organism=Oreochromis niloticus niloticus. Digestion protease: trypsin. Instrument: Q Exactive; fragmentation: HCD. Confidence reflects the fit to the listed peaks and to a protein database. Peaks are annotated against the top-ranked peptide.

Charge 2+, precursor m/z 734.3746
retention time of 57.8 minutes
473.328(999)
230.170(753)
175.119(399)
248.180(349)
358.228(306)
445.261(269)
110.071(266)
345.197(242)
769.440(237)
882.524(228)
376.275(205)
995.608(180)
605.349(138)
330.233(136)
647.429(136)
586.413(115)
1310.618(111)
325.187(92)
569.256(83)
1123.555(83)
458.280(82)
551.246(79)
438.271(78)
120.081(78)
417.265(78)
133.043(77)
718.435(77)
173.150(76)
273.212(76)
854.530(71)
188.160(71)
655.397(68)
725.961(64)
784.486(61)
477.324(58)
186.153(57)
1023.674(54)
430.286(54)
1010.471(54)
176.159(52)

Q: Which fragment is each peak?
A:
- y1, 175.119
- y8, 1010.471
- y9, 1123.555
- b1, 345.197
- b2, 458.280
- b3, 605.349
- b4, 718.435
- a2, 430.286
- immonium F, 120.081
- immonium C(cam), 133.043
- cleaved tag, 230.170

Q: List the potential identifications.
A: [+229.1629]-DLFLTC[+57.0215]AQDR
Reliability: 0.99
Likely interfering peptide: [+229.1629]-QSPINIIPK[+229.1629]/2 at m/z 734.47, with y1 376.275, b2 445.261, y2 473.328, y3 586.413, b4 655.397, b5 769.440, b6 882.524, b7 995.608, y7 1023.674